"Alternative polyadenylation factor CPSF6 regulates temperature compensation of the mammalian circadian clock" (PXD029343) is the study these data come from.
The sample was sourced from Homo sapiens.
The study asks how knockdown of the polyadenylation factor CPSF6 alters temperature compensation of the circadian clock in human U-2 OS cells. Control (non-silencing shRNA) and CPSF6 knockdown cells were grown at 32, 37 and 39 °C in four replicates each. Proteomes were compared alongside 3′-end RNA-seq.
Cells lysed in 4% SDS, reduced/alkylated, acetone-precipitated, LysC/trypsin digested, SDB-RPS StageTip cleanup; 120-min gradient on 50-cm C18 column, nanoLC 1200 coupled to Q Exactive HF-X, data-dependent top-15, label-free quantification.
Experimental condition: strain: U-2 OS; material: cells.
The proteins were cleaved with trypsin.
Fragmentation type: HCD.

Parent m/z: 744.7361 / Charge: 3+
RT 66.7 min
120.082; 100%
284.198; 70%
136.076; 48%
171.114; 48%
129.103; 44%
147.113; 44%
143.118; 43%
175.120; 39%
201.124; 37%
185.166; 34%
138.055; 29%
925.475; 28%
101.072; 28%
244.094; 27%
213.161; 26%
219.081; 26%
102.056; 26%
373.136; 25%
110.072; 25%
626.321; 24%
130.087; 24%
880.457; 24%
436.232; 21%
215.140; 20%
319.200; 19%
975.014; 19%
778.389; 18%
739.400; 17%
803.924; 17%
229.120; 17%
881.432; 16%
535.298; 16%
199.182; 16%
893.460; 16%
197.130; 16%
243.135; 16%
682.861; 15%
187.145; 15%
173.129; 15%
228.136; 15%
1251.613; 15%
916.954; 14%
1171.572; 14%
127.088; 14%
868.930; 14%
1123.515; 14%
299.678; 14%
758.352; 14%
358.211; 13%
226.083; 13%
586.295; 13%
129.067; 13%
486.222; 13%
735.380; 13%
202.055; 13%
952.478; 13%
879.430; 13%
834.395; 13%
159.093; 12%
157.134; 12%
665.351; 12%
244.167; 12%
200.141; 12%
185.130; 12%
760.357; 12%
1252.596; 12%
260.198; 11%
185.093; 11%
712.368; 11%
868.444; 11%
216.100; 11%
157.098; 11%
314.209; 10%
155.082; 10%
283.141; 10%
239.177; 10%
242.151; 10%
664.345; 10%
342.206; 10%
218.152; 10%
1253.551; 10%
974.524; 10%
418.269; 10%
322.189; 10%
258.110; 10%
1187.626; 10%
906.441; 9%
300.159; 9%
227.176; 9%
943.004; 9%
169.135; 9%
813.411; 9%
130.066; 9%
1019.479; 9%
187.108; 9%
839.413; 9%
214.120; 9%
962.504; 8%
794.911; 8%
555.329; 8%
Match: GLLVNEEILGNQIHM(+15.99)HVTAK 99%
Formula: C97H162N28O30S
Error: +5.9 ppm
Cleavages seen: 14 of 19
Source protein: Translation initiation factor eIF2B subunit epsilon (EIF2B5, Q13144)
Position in protein: 275-294
Measured neutral mass: 2231.186 Da
Assigned peaks:
* 284.198 = b3
* 171.114 = b2
* 129.103 = y1-H2O
* 147.113 = y1
* 143.118 = a2
* 201.124 = y2-NH3
* 925.475 = y16^2+
* 101.072 = Imm-Q
* 102.056 = Imm-E
* 373.136 = int. NEE
* 110.072 = Imm-H
* 626.321 = y11^2+
* 130.087 = y1-NH3
* 319.200 = y3
* 975.014 = y17^2+
* 739.400 = y13^2+
* 803.924 = y14^2+
* 682.861 = y12^2+
* 1251.613 = y11
* 916.954 = y16-NH3^2+
* 486.222 = int. NEEI
* 200.141 = y2-H2O
* 868.444 = y15^2+
* 218.152 = y2
* 418.269 = y4
* 1187.626 = y11-CH4SO
* 943.004 = y17-CH4SO^2+
* 839.413 = y7
* 794.911 = y14-H2O^2+
* 555.329 = y5